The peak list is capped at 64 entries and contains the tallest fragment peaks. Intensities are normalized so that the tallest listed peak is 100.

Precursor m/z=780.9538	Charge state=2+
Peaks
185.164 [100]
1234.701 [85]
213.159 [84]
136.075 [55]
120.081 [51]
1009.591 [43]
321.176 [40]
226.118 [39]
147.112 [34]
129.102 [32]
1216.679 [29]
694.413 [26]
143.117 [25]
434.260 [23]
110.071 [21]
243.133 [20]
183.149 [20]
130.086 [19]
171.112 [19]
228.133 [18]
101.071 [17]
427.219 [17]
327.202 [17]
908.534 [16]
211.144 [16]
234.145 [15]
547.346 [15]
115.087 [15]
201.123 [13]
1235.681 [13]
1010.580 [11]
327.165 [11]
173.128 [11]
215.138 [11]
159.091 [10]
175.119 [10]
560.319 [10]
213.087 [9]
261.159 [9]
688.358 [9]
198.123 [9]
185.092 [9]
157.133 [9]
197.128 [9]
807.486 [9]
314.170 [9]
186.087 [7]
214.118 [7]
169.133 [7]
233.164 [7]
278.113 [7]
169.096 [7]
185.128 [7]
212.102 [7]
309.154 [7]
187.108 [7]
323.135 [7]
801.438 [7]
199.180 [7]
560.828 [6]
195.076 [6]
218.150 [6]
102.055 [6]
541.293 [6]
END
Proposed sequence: VLNPQTTLFIISSK - 99%
PTMs: none
Monoisotopic mass: 1559.8923 Da
Intensity explained: 63%
Backbone bonds with an ion: 9 of 13
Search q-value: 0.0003
Precursor neutral mass: 1559.893 Da
Stretches of unproven order: V1-L2, P4-Q5, T6-L8
What each peak is: 101.071 imm(Q); 120.081 imm(F); 129.102 y(1)-H2O; 130.086 y(1)-NH3; 147.112 y(1); 173.128 internal IS-CO; 185.164 a(2); 197.128 internal TL-H2O; 198.123 internal PQ-CO; 201.123 internal IS; 212.102 internal NP; 213.159 b(2); 215.138 internal TL; 226.118 internal PQ; 228.133 internal LN; 233.164 internal LF-CO; 234.145 y(2); 261.159 internal LF; 309.154 internal PQT-H2O; 321.176 y(3); 327.165 internal PQT; 327.202 b(3); 434.260 y(4); 541.293 internal PQTTL; 547.346 y(5); 560.319 y(10)-H2O++; 694.413 y(6); 1009.591 y(9); 1234.701 y(11)

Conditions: Digested with trypsin. Data were collected on Q Exactive. The peak lists were processed by MaxQuant, which moves fragments of known charge to their 1+ m/z.